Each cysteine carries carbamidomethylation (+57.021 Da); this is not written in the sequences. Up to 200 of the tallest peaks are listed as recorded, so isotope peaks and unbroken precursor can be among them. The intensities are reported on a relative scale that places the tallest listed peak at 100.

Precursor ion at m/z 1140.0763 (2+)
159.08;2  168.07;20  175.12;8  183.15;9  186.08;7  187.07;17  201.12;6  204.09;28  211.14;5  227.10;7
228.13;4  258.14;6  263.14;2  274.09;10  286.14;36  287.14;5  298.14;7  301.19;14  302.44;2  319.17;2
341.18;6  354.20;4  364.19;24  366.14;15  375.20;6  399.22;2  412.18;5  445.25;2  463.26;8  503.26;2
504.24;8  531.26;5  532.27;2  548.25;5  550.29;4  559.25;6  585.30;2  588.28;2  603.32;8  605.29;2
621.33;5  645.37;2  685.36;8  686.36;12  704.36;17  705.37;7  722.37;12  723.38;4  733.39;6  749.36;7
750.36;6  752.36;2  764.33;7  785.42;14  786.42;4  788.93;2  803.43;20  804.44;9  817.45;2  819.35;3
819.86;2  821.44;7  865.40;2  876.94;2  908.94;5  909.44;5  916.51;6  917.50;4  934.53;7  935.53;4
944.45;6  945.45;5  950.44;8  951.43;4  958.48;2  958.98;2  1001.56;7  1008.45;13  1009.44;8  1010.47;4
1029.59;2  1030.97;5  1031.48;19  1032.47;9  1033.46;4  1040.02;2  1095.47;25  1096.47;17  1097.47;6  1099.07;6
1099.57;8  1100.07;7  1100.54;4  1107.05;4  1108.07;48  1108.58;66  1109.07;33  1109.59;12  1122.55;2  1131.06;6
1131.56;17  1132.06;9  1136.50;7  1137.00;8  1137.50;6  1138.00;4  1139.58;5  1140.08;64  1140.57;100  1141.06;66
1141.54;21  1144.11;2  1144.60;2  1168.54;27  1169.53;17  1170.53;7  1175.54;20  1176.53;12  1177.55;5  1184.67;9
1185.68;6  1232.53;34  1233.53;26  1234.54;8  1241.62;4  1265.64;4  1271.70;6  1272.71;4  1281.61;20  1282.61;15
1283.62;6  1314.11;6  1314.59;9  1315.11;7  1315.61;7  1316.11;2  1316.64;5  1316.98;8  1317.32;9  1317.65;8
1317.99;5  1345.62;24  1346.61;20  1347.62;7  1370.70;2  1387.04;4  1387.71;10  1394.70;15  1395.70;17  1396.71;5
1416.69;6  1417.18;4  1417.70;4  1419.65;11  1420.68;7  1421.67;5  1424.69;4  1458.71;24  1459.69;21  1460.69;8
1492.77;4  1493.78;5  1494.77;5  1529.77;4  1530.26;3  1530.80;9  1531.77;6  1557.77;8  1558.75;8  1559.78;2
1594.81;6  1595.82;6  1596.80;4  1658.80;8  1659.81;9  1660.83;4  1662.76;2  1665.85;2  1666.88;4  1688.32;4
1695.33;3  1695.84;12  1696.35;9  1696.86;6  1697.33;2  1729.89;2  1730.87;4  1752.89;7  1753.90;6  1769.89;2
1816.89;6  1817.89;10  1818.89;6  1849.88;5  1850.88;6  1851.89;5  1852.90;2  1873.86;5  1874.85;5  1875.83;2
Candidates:
#1 SLYVSATVILHSGSDM(ox)VQAER | almost certain
Modified residues: oxidation on M16
Elemental formula: C97H159N27O34S
Monoisotopic mass: 2278.1263 Da
Precursor error: +5.1 ppm
Share of listed intensity explained: 46%
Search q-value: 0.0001
Protein match: Complement C3 (C3, P01024)
Protein positions: 323-343
Order not shown by the fragments: S1-L2, S14-D15, M16-V17, A19-E20
Explained peaks: 1108.58 p-CH4SO++ isotope; 1140.08 p++; 1108.07 p-CH4SO++; 1232.53 y11; 1168.54 y11-CH4SO; 1233.53 y11 isotope; 1095.47 y10; 1458.71 y13; 1345.62 y12; 364.19 b3; 1346.61 y12 isotope; 1281.61 y12-CH4SO; 803.43 b8-H2O; 1031.48 y10-CH4SO; 704.36 b7-H2O; 1096.47 y10 isotope; 1395.70 y13-CH4SO isotope; 1131.56 p-NH3++; 1394.70 y13-CH4SO; 1282.61 y12-CH4SO isotope; 1008.45 y9; 722.37 b7; 1817.89 y17 isotope; 1530.80 b15; 1184.67 b11; 1132.06 p-NH3++ isotope; 804.44 b8-H2O isotope; 1659.81 y15 isotope; 175.12 y1; 463.26 b4; 1658.80 y15; 603.32 b6-H2O; 1234.54 y11 2nd isotope; 685.36 y6-CH4SO; 1557.77 y14; 934.53 b9; 749.36 y6; 1347.62 y12 2nd isotope; 821.44 b8; 1752.89 y17-CH4SO; 1271.70 b12; 1816.89 y17; 916.51 b9-H2O; 1818.89 y17 2nd isotope; 1283.62 y12-CH4SO 2nd isotope; 944.45 b18-NH3++; 375.20 y3; 1185.68 b11 isotope; 201.12 b2; 1097.47 y10 2nd isotope; 750.36 y6 isotope; 1131.06 p-H2O++; 258.14 int(VSA); 1753.90 y17-CH4SO isotope; 1493.78 y14-CH4SO; 909.44 y17++ isotope; 1396.71 y13-CH4SO 2nd isotope; 548.25 y10++; 908.94 y17++; 621.33 b6; 935.53 b9 isotope; 1272.71 b12 isotope; 1660.83 y15 2nd isotope; 951.43 y8; 723.38 b7 isotope; 550.29 b5; 445.25 b4-H2O; 1729.89 y16; 1040.02 y19++; 876.94 y17-CH4SO++; 532.27 b5-H2O; 503.26 y4; 958.48 y18++; 1029.59 b10-H2O; 958.98 y18++ isotope; 585.30 y5-NH3

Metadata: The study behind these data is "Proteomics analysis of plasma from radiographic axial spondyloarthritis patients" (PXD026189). In terms of species, the sample is from Homo sapiens. Experimental condition: material: depleted plasma; time: baseline; treatment: none (pre-treatment); clinical group: axial spondyloarthritis, responder. The digesting enzyme was trypsin. The experiment used Q Exactive HF as its mass spectrometer.